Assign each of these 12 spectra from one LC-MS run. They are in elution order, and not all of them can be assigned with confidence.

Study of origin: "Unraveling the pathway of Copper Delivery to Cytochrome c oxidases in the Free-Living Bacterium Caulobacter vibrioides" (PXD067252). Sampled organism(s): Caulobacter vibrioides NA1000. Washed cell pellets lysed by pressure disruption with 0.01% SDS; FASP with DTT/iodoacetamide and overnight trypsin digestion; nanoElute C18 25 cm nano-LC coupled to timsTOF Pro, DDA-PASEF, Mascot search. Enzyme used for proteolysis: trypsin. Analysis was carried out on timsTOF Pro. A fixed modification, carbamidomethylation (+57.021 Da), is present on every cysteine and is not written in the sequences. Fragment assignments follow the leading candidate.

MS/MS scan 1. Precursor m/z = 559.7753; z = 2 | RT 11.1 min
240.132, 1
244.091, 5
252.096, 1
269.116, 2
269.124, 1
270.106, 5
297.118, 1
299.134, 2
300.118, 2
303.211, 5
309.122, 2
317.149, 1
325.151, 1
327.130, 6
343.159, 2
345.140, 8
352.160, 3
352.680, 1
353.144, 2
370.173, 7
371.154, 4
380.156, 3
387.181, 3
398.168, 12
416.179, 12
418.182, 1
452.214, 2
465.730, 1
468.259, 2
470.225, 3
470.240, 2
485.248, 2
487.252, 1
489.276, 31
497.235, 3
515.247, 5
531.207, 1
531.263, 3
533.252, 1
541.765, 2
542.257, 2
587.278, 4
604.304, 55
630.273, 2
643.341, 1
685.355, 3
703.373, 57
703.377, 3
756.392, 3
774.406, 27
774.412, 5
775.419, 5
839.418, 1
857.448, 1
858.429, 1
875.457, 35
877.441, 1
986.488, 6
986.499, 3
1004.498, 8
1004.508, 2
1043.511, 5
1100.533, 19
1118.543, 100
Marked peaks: 244.091 [b3] | 303.211 [y2] | 327.130 [b4-H2O] | 343.159 [internal AVDG] | 345.140 [b4] | 398.168 [b5-H2O] | 416.179 [b5] | 487.252 [a6] | 489.276 [y4] | 497.235 [b6-H2O] | 515.247 [b6] | 531.263 [y10(2+)] | 587.278 [y5-NH3] | 604.304 [y5] | 630.273 [b7] | 685.355 [y6-H2O] | 703.373 [y6] | 756.392 [y7-H2O] | 774.412 [y7] | 857.448 [y8-H2O] | 858.429 [y8-NH3] | 875.457 [y8] | 986.488 [y9-H2O] | 1004.498 [y9] | 1043.511 [y10-H2O] | 1118.543 [p]
Call: GGETAVDGEKR - 99%
Elemental formula: C44H75N15O19
Mass error: -0.3 ppm
Bonds covered: 8 of 10
Protein match: TonB-dependent receptor (CCNA_03023, A0A0H3CAJ6)
Neutral mass: 1117.536 Da

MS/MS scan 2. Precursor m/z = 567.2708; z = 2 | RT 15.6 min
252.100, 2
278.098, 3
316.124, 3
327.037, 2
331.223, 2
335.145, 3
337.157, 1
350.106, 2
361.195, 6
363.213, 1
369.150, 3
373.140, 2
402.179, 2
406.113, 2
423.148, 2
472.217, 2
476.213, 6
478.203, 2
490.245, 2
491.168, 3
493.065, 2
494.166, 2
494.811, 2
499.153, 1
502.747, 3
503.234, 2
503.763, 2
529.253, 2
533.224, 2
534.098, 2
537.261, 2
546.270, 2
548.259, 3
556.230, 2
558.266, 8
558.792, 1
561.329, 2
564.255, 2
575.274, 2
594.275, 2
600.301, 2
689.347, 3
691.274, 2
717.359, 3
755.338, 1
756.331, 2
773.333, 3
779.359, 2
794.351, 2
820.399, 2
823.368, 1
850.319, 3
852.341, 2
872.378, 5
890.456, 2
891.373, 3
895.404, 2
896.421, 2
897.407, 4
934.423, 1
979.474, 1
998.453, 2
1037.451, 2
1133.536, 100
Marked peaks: 361.195 [y2] | 490.245 [y3] | 502.747 [y8(2+)] | 558.266 [p-H2O(2+)] | 755.338 [b7-H2O] | 756.331 [b7-NH3] | 773.333 [b7] | 1133.536 [p]
Call: ERAEASEWR - 90%
Elemental formula: C47H72N16O17
Mass error: +0.8 ppm
Bonds covered: 3 of 8
Protein match: histidine kinase (CCNA_00623, A0A0H3C466)
Neutral mass: 1132.527 Da

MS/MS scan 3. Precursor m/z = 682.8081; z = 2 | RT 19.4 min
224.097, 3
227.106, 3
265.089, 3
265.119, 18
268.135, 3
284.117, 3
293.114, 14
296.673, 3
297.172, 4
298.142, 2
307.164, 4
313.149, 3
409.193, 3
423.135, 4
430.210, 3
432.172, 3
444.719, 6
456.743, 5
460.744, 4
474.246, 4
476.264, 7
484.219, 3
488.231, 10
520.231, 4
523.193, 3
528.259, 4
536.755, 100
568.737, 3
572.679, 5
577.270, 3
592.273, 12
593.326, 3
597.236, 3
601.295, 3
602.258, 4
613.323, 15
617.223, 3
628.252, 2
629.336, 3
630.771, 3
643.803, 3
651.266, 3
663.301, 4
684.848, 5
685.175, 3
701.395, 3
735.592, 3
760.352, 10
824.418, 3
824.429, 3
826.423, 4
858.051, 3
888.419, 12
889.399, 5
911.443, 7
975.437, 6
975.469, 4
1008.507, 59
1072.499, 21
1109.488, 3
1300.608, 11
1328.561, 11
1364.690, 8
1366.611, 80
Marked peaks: 265.119 [a2] | 293.114 [b2] | 313.149 [internal PSGA] | 444.719 [y8(2+)] | 476.264 [y4] | 488.231 [y9(2+)] | 536.755 [y10(2+)] | 592.273 [y11-H2O(2+)] | 613.323 [y5] | 760.352 [y6] | 824.418 [y8-CH4SO] | 888.419 [y8] | 975.437 [y9] | 1008.507 [y10-CH4SO] | 1072.499 [y10]
Call: YEPSGAM[Oxidation]HGIMR - 99%
Elemental formula: C57H89N17O18S2
Mass error: +0.3 ppm
Bonds covered: 6 of 11
Protein match: Threonine--tRNA ligase (thrS, B8GZS7)
Neutral mass: 1363.602 Da

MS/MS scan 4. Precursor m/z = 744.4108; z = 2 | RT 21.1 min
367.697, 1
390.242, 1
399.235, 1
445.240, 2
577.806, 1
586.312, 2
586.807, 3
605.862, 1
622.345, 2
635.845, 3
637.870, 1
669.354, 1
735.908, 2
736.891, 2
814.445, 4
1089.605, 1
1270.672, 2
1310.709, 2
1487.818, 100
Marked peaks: 399.235 [b3] | 577.806 [b11-NH3(2+)] | 586.312 [b11(2+)] | 635.845 [b12(2+)] | 735.908 [p-NH3(2+)] | 814.445 [b8] | 1089.605 [y11] | 1270.672 [b12] | 1487.818 [p]
Call: RLEGGSTITQQVAK - 90%
Elemental formula: C62H110N20O22
Mass error: -2.2 ppm
Bonds covered: 4 of 13
Protein match: Penicillin-binding protein 1A (pbpY, A0A0H3C958)
Neutral mass: 1486.807 Da

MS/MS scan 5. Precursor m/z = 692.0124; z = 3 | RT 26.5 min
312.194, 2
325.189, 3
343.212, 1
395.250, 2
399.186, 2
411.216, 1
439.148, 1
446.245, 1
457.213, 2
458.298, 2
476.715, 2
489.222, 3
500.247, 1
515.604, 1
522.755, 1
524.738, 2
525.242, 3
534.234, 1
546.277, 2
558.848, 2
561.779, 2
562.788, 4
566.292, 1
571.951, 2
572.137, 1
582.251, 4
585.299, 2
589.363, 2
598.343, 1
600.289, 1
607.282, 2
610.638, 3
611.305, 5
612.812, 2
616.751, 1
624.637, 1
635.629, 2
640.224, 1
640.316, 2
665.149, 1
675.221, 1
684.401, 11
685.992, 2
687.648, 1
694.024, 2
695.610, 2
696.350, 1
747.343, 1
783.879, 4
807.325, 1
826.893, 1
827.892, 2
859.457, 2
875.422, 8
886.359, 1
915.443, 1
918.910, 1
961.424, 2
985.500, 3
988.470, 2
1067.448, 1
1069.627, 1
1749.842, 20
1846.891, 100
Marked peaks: 325.189 [b4] | 561.779 [y10(2+)] | 566.292 [b7] | 684.401 [y6] | 826.893 [y16(2+)] | 875.422 [y17(2+)] | 915.443 [y18-NH3(2+)] | 985.500 [y9] | 1749.842 [y17] | 1846.891 [y18]
Call: VGAPPSGSPTTHDADPELAVR - 90%
Elemental formula: C88H140N26O32
Mass error: +1.3 ppm
Bonds covered: 7 of 20
Protein match: ABC transporter ATP-binding protein (CCNA_01985, A0A0H3CAU5)
Neutral mass: 2073.015 Da

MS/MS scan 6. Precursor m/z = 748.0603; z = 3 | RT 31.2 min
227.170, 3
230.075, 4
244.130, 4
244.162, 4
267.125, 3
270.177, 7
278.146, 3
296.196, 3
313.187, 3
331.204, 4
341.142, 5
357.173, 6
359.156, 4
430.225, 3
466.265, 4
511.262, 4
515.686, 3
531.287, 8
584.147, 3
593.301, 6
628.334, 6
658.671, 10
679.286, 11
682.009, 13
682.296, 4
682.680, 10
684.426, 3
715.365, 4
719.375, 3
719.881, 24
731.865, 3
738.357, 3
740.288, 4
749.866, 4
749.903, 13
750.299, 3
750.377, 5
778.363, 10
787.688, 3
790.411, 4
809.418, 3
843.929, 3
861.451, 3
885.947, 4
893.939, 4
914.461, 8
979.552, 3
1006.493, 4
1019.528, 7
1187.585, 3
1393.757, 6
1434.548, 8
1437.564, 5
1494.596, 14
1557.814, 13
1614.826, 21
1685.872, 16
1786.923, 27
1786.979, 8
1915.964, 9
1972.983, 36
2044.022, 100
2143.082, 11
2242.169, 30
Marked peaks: 359.156 [internal AGET] | 628.334 [b7] | 682.009 [y20(3+)] | 1557.814 [y14] | 1614.826 [y15] | 1685.872 [y16] | 1786.923 [y17] | 1915.964 [y18] | 1972.983 [y19] | 2044.022 [y20] | 2143.082 [y21] | 2242.169 [p]
Call: VVAGETAGYAHAAEISEAAIRR - 90%
Elemental formula: C96H156N30O32
Mass error: +4.0 ppm
Bonds covered: 8 of 21
Protein match: Zn-dependent protease TldD (CCNA_03522, A0A0H3CDI5)
Neutral mass: 2241.159 Da

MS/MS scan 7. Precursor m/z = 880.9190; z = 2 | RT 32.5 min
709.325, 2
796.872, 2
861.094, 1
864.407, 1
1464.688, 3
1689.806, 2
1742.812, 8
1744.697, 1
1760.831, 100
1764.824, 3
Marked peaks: 709.325 [y7] | 796.872 [y16(2+)] | 1464.688 [y14] | 1689.806 [y17] | 1760.831 [p]
Call: APGAHGAIDVYSFGADGR - 60%; alternatively another sequence or form - 40%
Neutral mass: 1759.823 Da

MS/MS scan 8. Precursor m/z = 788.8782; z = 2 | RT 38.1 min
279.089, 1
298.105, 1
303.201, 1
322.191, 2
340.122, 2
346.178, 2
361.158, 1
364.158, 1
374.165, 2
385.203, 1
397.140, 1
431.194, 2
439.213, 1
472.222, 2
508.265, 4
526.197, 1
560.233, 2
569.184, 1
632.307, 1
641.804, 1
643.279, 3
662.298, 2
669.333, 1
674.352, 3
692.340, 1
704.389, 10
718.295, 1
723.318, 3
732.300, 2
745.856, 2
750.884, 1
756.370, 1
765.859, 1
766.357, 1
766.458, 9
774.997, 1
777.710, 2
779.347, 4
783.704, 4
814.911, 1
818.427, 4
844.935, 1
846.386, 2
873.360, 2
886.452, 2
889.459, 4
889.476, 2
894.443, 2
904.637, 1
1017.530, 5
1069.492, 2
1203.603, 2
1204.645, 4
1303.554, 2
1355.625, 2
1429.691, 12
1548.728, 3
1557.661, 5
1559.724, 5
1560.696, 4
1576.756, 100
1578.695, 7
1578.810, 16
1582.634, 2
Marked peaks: 322.191 [y2] | 346.178 [a3] | 374.165 [b3] | 431.194 [b4] | 508.265 [y3] | 560.233 [b5] | 704.389 [y5] | 818.427 [y6] | 873.360 [b8] | 889.476 [y7] | 1017.530 [y8] | 1069.492 [b10] | 1203.603 [y10] | 1429.691 [y12] | 1576.756 [p]
Call: FPEGEQANPVWFR - 99%
Elemental formula: C74H101N19O20
Mass error: -3.3 ppm
Bonds covered: 9 of 12
Protein match: Exopolyphosphatase GppA (CCNA_01686, A0A0H3C8J7)
Neutral mass: 1575.742 Da

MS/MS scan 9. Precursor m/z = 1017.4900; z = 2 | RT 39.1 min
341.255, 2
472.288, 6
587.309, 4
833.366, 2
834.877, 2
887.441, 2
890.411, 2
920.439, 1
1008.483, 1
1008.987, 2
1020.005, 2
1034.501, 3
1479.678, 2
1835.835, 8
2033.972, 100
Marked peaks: 472.288 [y4] | 587.309 [y5] | 833.366 [y14(2+)] | 887.441 [y7] | 1008.483 [p-H2O(2+)] | 1008.987 [p-NH3(2+)] | 1034.501 [y8] | 1479.678 [y12] | 1835.835 [y16] | 2033.972 [p]
Call: VVGIGECGLDFHYDLSPR - 90%
Elemental formula: C90H136N24O28S
Mass error: -1.1 ppm
Bonds covered: 7 of 17
Protein match: Mg-dependent Dnase TatD (CCNA_01898, A0A0H3C8G2)
Neutral mass: 2032.965 Da

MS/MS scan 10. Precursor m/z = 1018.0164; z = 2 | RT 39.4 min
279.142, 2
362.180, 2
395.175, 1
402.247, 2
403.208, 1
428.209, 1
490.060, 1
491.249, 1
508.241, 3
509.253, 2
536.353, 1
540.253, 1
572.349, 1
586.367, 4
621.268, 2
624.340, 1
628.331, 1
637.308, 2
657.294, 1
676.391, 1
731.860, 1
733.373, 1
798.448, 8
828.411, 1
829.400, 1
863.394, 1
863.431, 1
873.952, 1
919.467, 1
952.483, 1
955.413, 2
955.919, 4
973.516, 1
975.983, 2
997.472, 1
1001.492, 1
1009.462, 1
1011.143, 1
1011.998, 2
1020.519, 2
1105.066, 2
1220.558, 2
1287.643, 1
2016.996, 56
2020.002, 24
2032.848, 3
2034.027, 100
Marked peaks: 362.180 [b3-NH3] | 402.247 [y4] | 586.367 [y6] | 798.448 [y8] | 1220.558 [b10-NH3]
Call: QHIEEIECVVPDLAGVAR - 60%; alternatively another sequence or form - 40%
Neutral mass: 2034.018 Da

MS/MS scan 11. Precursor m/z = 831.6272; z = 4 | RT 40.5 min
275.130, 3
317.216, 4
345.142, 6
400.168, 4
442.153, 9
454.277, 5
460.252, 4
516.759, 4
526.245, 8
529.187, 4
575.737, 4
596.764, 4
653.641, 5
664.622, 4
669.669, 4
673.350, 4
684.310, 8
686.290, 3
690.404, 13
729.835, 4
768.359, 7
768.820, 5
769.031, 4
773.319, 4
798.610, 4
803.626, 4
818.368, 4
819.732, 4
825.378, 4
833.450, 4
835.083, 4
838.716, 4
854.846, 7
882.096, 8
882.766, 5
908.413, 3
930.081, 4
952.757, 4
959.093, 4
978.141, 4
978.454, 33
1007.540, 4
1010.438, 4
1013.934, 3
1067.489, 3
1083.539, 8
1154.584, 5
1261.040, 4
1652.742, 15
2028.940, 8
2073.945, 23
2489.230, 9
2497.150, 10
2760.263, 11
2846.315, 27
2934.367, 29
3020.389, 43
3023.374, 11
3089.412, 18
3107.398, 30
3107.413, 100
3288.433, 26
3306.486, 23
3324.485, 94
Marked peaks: 317.216 [y3] | 454.277 [y4] | 690.404 [y6] | 768.359 [y20(3+)] | 882.096 [y23(3+)] | 978.454 [y26(3+)] | 1083.539 [y9] | 1154.584 [y10] | 2028.940 [y18] | 2846.315 [y25] | 3020.389 [y27] | 3089.412 [y28-H2O] | 3107.413 [y28]
Call: DTSSSSDLIDHHAPEDVSFEAMFDHVHAVK - 90%
Elemental formula: C143H211N39O51S
Mass error: -1.2 ppm
Bonds covered: 12 of 29
Protein match: Glutamine amidotransferase, class I (CCNA_03234, A0A0H3CCN4)
Neutral mass: 3322.480 Da

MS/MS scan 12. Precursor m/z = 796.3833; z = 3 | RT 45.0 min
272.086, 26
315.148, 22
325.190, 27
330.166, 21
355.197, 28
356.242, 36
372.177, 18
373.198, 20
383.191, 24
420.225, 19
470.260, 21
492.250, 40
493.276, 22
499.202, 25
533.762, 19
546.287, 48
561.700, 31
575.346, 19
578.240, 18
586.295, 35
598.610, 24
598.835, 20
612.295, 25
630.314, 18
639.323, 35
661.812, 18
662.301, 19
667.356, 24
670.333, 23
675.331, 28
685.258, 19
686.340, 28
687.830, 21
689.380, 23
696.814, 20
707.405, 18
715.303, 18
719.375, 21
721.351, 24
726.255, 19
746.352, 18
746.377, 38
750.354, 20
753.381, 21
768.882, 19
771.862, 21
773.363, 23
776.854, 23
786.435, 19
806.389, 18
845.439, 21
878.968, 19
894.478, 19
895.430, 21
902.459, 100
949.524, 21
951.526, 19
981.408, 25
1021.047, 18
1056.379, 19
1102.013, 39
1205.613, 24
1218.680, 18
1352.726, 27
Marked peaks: 372.177 [internal ELE] | 546.287 [y4] | 661.812 [b12(2+)] | 675.331 [y5] | 746.377 [y6] | 771.862 [b14(2+)] | 845.439 [y7] | 902.459 [y8] | 981.408 [b9] | 1102.013 [y19(2+)]
Call: ALNEATHEDLEVYGVAELEER - 90%
Elemental formula: C102H159N27O39
Mass error: -0.3 ppm
Bonds covered: 8 of 20
Protein match: Small coiled-coil domain protein (CCNA_03403, A0A0H3CC79)
Neutral mass: 2386.128 Da